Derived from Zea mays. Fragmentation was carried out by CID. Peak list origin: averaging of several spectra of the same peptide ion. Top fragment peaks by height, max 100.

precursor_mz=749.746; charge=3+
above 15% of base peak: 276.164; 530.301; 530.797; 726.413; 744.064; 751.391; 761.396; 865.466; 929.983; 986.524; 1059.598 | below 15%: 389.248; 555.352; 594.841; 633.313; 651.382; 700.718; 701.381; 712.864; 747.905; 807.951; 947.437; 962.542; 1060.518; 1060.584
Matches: {"FKLEDNAEIKPHVPLLNNR": "99%"}
Backbone bonds with an ion: 10 of 18
Order not fixed by the main ion series: N6-E8, H12-V13, P14-R19
Marked peaks: 726.413 -> y6, 962.542 -> y8, 1059.598 -> y9, 530.301 -> y9++, 807.951 -> y14++, 865.466 -> y15++, 929.983 -> y16++, 986.524 -> y17++, 700.718 -> y18+++, 276.164 -> b2, 389.248 -> b3, 633.313 -> b5, 947.437 -> b8, 1060.518 -> b9, 761.396 -> b13++, 744.064 -> precursor-NH3+++, 530.797 -> y9++ isotope, 1060.584 -> y9 isotope